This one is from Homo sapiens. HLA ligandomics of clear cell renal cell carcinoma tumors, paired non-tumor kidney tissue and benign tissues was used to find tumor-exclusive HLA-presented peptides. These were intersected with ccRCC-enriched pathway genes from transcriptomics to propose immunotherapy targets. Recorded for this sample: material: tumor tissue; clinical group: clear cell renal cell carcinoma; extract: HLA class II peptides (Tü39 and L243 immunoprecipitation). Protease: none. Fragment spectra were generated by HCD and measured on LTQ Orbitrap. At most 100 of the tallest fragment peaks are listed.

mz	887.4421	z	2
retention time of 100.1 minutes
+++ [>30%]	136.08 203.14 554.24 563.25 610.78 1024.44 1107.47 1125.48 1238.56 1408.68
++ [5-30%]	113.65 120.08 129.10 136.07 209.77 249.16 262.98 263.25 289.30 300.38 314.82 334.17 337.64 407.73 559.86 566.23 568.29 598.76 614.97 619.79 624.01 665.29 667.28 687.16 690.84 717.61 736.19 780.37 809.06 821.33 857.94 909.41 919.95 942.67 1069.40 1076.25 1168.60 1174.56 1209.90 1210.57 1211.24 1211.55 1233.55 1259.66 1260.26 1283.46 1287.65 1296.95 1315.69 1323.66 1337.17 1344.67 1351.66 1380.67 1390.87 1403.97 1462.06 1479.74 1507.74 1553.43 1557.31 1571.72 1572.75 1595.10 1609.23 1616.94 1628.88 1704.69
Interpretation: RDM[+15.9949]FTLEDTLLGYLA (very high)
Share of listed intensity explained: 59%; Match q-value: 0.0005; Species: Homo sapiens; Residues the ladder does not order: R1-F4, L14-A15
Ions assigned: 203.14 [y2 +LA], 566.23 [b4], 667.28 [b5 +T], 780.37 [b6 +L], 909.41 [b7 +E], 1024.44 [b8 +D], 1125.48 [b9 +T], 563.25 [b9^2], 1238.56 [b10 +L], 619.79 [b10^2], 1351.66 [b11 +L], 1408.68 [b12 +G], 1571.72 [b13 +Y], 1107.47 [b9-18], 554.24 [b9-18^2], 1174.56 [b10-64], 610.78 [b10-18^2], 1287.65 [b11-64], 1344.67 [b12-64], 1507.74 [b13-64], 1210.57 [a10], 1323.66 [a11], 1380.67 [a12], 334.17 [internal LGY], 120.08 [immonium F], 136.08 [immonium Y]